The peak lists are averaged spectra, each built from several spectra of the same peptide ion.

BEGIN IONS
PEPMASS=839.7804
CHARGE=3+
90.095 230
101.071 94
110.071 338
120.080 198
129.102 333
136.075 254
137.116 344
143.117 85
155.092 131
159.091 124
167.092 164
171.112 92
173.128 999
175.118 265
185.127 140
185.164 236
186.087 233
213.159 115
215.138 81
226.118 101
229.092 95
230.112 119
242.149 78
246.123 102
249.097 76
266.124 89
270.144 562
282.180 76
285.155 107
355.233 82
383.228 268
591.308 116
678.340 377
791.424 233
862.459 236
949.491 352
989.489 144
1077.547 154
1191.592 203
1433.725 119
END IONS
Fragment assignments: 101.071 = imm. Q; 173.128 = a2; 175.118 = y1; 185.127 = int(AL); 215.138 = int(IT); 229.092 = int(NN); 230.112 = int(TQ); 270.144 = b3-H2O; 383.228 = b4-H2O; 591.308 = y5; 678.340 = y6; 791.424 = y7; 862.459 = y8; 949.491 = y9; 1077.547 = y10; 1191.592 = y11; 1433.725 = y13
Leading candidate: SLSLITQNNINKNQSALSSSIER (0.90)
Calculated monoisotopic mass: 2516.3194 Da
Bonds covered: 9 of 22
Protein match: Flagellin (fliC, P04949)
Position in protein: 9-31
Taxon: Escherichia coli

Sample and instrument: The material is from Escherichia coli. Precursors were fragmented using HCD.